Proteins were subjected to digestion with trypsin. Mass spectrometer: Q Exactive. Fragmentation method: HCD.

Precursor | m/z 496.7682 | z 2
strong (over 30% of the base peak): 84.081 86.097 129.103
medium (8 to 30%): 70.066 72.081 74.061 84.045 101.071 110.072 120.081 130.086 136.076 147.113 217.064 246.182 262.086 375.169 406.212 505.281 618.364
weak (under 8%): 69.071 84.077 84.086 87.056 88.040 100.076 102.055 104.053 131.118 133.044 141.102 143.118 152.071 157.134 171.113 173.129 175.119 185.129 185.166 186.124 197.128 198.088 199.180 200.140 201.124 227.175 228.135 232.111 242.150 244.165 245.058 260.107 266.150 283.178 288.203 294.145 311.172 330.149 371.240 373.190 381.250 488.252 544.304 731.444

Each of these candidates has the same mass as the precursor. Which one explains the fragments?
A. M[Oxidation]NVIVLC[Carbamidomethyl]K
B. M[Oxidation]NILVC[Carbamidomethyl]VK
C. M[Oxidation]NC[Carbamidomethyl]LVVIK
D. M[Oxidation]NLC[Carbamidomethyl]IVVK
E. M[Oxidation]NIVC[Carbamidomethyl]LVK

Answer: B, M[Oxidation]NILVC[Carbamidomethyl]VK.

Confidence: 99%
Assignments: immonium L/I (86.097), immonium K-NH3 (84.081), y1-H2O (129.103), immonium V (72.081), y1 (147.113), y5 (618.364), y4 (505.281), y3 (406.212), y1-NH3 (130.086), b2 (262.086), b3 (375.169), y2 (246.182), y6 (731.444), immonium M (104.053), NI-CO internal (200.140), LVC[Carbamidomethyl] internal (373.190), immonium N (87.056), b2-CH4SO (198.088), VC[Carbamidomethyl] internal (260.107), b4 (488.252), VC[Carbamidomethyl]-CO internal (232.111), b3-CH4SO (311.172), NI internal (228.135), b2-NH3 (245.058), immonium C(cam) (133.044), IL-CO internal (199.180), IL internal (227.175)